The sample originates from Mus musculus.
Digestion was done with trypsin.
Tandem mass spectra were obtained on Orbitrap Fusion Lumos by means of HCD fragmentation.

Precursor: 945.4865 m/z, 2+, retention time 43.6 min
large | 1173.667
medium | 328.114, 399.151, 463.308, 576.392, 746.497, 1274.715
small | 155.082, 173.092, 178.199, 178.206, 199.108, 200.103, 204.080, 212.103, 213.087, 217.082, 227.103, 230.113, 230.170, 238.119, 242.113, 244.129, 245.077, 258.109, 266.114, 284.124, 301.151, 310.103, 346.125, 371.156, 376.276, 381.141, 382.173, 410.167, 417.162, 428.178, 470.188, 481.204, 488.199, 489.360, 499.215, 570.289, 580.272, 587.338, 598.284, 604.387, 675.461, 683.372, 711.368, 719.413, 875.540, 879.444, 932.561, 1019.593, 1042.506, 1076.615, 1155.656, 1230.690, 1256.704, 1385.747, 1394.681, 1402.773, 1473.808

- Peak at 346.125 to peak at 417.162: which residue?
  Subtraction gives 71.037, which matches the residue mass of alanine (A) (71.037).

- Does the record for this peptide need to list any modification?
  Yes. To be listed: a TMT 6/10/11-plex tag on K17.

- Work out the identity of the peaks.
  1173.67 -> y10, 576.39 -> y3, 463.31 -> y2, 328.11 -> b3-H2O, 1274.72 -> y11, 399.15 -> b4-H2O, 746.50 -> y5, 376.28 -> y1, 675.46 -> y4, 1076.62 -> y9, 932.56 -> y7, 346.13 -> b3, 230.17 -> cleaved tag, 245.08 -> b2, 1019.59 -> y8, 1155.66 -> y10-H2O, 499.22 -> internal-PGSGEA, 587.34 -> y10++, 428.18 -> internal-PGSGE, 417.16 -> b4, 488.20 -> b5, 875.54 -> y6, 217.08 -> a2, 200.10 -> internal-AQ, 173.09 -> internal-TA, 1402.77 -> y12, 301.15 -> internal-AQT, 212.10 -> internal-QT-H2O, 1385.75 -> y12-NH3, 470.19 -> b5-H2O, 230.11 -> internal-QT, 258.11 -> internal-GEA, 244.13 -> internal-TAA, 1473.81 -> y13, 242.11 -> internal-PGS, 1256.70 -> y11-H2O, 199.11 -> internal-TP, 155.08 -> internal-PG

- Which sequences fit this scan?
    DETAAQTPGSGEAVLSK(+229.16), 99%

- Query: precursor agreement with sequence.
  Using the theoretical m/z of 945.4863, one obtains an error of +0.2 ppm.

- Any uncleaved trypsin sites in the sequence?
  No.

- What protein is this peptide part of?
  Transport and Golgi organization protein 1 homolog (Mia3, Q8BI84), residues 811 to 827.

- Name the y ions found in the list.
  y1, y2, y3, y4, y5, y6, y7, y8, y9, y10, y11, y12 and y13.